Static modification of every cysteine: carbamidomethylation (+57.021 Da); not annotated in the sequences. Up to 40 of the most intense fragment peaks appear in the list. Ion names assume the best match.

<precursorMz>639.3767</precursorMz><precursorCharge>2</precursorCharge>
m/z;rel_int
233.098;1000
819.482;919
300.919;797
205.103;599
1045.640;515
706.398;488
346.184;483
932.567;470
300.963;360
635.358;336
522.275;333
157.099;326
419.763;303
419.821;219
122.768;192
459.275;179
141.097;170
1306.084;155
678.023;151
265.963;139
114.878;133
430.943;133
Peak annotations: 205.103 a2 | 233.098 b2 | 346.184 b3 | 522.275 y4 | 635.358 y5 | 706.398 y6 | 819.482 y7 | 932.567 y8
Sequence: TMLILAIFAER
Probability: 99%
Mods: none | Theoretical neutral mass: 1276.7213 Da | Mass error: +13.7 ppm | Cleavages seen: 6 of 10 | Organism: Brochothrix thermosphacta | Measured neutral mass: 1276.739 Da | Order taken from the database: T1-M2, F8-R11

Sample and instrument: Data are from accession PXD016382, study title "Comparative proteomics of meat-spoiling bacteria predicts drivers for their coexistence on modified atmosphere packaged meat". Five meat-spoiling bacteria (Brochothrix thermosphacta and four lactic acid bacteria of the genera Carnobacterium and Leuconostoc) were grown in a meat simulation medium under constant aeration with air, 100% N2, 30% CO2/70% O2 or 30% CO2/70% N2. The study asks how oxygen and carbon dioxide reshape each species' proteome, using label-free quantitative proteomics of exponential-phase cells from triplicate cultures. The sample: material: bacterial cells; medium: meat simulation medium; time: exponential growth phase. The digest was prepared with trypsin. Measured on Q Exactive HF-X (HCD).